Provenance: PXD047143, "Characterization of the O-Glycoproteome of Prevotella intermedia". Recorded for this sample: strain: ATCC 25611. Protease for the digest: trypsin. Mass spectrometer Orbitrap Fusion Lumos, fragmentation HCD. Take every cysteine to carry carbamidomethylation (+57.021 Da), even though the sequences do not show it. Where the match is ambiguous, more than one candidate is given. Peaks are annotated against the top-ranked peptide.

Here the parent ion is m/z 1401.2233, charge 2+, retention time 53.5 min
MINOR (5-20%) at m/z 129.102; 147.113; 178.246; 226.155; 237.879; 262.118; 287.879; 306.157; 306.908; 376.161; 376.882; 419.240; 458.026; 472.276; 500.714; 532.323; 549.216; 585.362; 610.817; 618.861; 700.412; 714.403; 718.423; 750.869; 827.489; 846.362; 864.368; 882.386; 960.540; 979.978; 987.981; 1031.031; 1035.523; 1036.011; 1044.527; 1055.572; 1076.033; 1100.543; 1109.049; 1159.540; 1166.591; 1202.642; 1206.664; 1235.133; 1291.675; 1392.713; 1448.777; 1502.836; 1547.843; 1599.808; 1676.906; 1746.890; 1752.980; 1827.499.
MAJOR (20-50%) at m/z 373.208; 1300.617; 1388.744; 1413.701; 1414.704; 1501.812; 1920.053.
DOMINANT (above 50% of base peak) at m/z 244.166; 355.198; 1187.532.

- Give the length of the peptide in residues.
  26 residues in total.

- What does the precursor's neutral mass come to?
  Neutral mass: 2800.432 Da; formula: (m/z − 1.00728) × 2.

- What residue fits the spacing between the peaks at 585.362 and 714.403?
  Gap 129.041: glutamate (E), residue mass 129.043.

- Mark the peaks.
  - y1 +K, 147.113
- y2 +P, 244.166
- y3 +E, 373.208
- y4 +V, 472.276
- y5 +L, 585.362
- y6 +E, 714.403
- y7 +L, 827.489
- y9 +NN, 1055.572
- y10 +F, 1202.642
- y12 +SV, 1388.744
- y13 +I, 1501.812
- y17, 1920.053
- y17^2, 960.540
- b9, 882.386
- b12 +PAH, 1187.532
- b13 +I, 1300.617
- b14 +I, 1413.701
- b15^2 +S, 750.869
- b16 +V, 1599.808
- b19^2 +FNN, 987.981
- b20^2 +L, 1044.527
- b21^2 +E, 1109.049
- y1-18, 129.102
- y2-18, 226.155
- y3-18, 355.198
- b9-18, 864.368
- b20-18^2, 1035.523
- b20-17^2, 1036.011
- b21-17^2, 1100.543
- a12, 1159.540
- precursor-17^2, 1392.713
- internal FN, 262.118
- internal PAH, 306.157
- internal FNN, 376.161
- internal PAHI, 419.240
- internal PAHII, 532.323
- b14+i, 1414.704

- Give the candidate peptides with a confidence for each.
  YGLGSSDTTPAHIISVFNNLELVEPK - 99%

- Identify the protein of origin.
  Pyruvate:ferredoxin (Flavodoxin) oxidoreductase (nifJ, A0A2D3L4L9), residues 364 to 389.

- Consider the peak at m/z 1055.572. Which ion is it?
  That peak, m/z 1055.572, is y9: the last 9 residues (NNLELVEPK), charge 1+.

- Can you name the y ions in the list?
  y1, y2, y3, y4, y5, y6, y7, y9, y10, y12, y13 and y17.